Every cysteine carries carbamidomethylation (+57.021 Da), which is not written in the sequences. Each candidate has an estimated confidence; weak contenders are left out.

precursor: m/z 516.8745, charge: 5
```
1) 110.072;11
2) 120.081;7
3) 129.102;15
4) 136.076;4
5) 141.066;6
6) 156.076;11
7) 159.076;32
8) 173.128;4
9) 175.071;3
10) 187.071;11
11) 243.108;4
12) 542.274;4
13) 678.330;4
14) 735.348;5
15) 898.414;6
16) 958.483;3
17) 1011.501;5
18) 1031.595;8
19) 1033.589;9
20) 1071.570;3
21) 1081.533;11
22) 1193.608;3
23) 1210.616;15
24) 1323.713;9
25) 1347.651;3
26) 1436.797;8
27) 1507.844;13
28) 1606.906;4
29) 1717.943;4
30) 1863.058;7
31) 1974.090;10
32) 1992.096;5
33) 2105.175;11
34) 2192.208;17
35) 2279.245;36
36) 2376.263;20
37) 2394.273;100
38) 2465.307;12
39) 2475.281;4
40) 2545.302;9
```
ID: DADSSIEKQVALLKALYGHGQISH
Estimated probability: 0.99
Close rivals: none
PTMs: none; Elemental formula: C113H182N32O37; Order taken from the database: K8-Q9, L13-A15, H19-I22
Labelled peaks: y1 (156.076), y2 (243.108), y6 (678.330), y7 (735.348), y8 (898.414), y9 (1011.501), y12 (1323.713), y13 (1436.797), y14 (1507.844), y15 (1606.906), y17 (1863.058), y18 (1992.096), y19 (2105.175), y20 (2192.208), y21 (2279.245), y22 (2394.273), y23 (2465.307), b2 (187.071), y11-17 (1193.608), y16-17 (1717.943), y18-18 (1974.090), y22-18 (2376.263), a2 (159.076), SS internal (175.071), imm. H (110.072), imm. Y (136.076)

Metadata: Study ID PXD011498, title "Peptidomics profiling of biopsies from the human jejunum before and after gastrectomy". In terms of species, the sample is from Homo sapiens. Sample details: material: jejunum biopsy tissue; extract: peptides, guanidine HCl homogenate, acetonitrile precipitation, HLB solid phase extraction, reduced and alkylated. Take into account that no protease digestion was applied to these peptides. The peptides were measured on Q Exactive.